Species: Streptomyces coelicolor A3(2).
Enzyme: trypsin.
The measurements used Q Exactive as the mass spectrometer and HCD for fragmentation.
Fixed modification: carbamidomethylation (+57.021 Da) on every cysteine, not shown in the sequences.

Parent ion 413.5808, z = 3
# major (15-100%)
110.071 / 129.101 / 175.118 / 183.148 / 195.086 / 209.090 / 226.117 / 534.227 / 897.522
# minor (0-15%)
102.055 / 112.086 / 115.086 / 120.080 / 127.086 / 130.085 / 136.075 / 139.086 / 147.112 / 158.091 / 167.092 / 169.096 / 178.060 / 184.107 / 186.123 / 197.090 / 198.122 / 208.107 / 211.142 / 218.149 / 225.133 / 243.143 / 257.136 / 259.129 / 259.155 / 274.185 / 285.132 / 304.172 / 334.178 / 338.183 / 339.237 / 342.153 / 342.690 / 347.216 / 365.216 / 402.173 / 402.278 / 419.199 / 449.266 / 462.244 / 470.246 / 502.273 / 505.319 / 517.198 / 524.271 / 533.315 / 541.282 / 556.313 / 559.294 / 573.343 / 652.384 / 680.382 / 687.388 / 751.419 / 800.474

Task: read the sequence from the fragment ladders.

A precursor at m/z 413.5808 with charge 3+ means a neutral mass of 1237.721 Da.

In the y series, reading runs from the C-terminus and begins at water plus a proton (19.018):
y1 147.112: +128.094 = K
y2 218.149: +71.037 = A
y3 365.216: +147.067 = F
y4 502.273: +137.057 = H
y5 559.294: +57.021 = G
y6 687.388: +128.094 = K
y7 800.474: +113.086 = L/I
y8 897.522: +97.048 = P
From the end of the y ladder to the whole peptide (MH+): 341.21 = a gap, not read here

Together the steps give [341.21]PLKGHFAK, with each open stretch written as its mass. L is written for L/I.

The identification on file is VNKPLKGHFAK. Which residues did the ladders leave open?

The gap of 341.21 is VNK, calculated 341.206.
Calculated mass 1237.730 Da; observed 1237.721 Da.

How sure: confident
Identified fragments: immonium H (110.071), immonium F (120.080), y1-H2O (129.101), y1-NH3 (130.085), y1 (147.112), a2 (186.123), b2-NH3 (197.090), y2 (218.149), int(KPL) (339.237), int(GHF) (342.153), y3 (365.216), y8^2+ (449.266), int(KGHF) (470.246), y4 (502.273), int(PLKGH) (533.315), y5 (559.294), int(PLKGHF) (680.382), y6 (687.388), y7 (800.474), y8 (897.522)